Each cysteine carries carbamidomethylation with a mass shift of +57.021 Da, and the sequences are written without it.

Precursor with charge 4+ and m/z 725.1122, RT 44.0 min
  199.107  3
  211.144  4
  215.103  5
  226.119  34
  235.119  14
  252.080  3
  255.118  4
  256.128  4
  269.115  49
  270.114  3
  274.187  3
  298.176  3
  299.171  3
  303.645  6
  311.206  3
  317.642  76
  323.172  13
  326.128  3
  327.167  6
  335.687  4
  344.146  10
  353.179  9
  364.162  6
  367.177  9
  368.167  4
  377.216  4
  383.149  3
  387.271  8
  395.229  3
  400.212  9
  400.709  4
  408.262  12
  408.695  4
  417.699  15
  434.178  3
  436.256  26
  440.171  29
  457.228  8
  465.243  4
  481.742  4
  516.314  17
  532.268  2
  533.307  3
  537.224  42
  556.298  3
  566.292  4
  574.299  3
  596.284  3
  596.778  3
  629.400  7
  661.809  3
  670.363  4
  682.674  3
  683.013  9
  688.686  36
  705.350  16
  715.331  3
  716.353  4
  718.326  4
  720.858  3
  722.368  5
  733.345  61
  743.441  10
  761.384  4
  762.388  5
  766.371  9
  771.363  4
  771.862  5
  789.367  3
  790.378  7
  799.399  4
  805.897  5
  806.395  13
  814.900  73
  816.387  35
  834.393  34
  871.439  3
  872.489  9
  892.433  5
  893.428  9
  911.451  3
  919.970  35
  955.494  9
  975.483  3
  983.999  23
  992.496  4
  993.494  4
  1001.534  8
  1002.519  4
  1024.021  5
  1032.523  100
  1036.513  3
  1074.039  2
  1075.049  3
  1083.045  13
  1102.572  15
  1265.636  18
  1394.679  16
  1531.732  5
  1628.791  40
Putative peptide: MHGGGPPVTPGAPIPHEYTEENIELVR
Probability correct: 99%
Error: +0.7 ppm
Intensity explained: 83%
Cleavages seen: 23 of 26
Protein: C-1-tetrahydrofolate synthase, cytoplasmic (PSYICH_LOCUS15104, A0A9P0GLG2)
Location: 736-762
Organism: Psylliodes chrysocephalus
Explained peaks: 274.187 = y2 | 387.271 = y3 | 516.314 = y4 | 629.400 = y5 | 743.441 = y6 | 872.489 = y7 | 1001.534 = y8 | 1102.572 = y9 | 1265.636 = y10 | 1394.679 = y11 | 1531.732 = y12 | 766.371 = y12^2 | 1628.791 = y13 | 814.900 = y13^2 | 871.439 = y14^2 | 919.970 = y15^2 | 955.494 = y16^2 | 983.999 = y17^2 | 1032.523 = y18^2 | 688.686 = y18^3 | 1083.045 = y19^2 | 722.368 = y19^3 | 326.128 = b3 | 383.149 = b4 | 440.171 = b5 | 537.224 = b6 | 269.115 = b6^2 | 317.642 = b7^2 | 733.345 = b8 | 367.177 = b8^2 | 834.393 = b9 | 417.699 = b9^2 | 805.897 = y13-H2O^2 | 806.395 = y13-NH3^2 | 911.451 = y15-NH3^2 | 975.483 = y17-NH3^2 | 1024.021 = y18-NH3^2 | 1074.039 = y19-H2O^2 | 715.331 = b8-H2O | 816.387 = b9-H2O | 408.695 = b9-H2O^2 | 705.350 = a8 | 720.858 = prec-NH3^4 | 199.107 = TP internal | 211.144 = PI internal | 226.119 = PGA internal | 235.119 = PH internal | 256.128 = TPG internal | 298.176 = PVT internal | 323.172 = PGAP internal | 327.167 = TPGA internal | 364.162 = PHE internal | 395.229 = PPVT internal | 436.256 = PGAPI internal | 533.307 = PGAPIP internal | 574.299 = PIPHE internal
Looks chimeric with: DVELVMSQANVSR/2 at m/z 724.36, with 215.103 = b2 | 344.146 = b3 | 457.228 = b4 | 556.298 = b5 | 892.433 = y8

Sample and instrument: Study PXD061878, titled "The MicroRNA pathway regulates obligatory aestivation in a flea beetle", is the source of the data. Sample source (organism): Psylliodes chrysocephalus. Conditions of this sample: material: whole body, adult females (pool of 4). Digestion was done with trypsin. Precursors were fragmented using HCD; instrument: Q Exactive.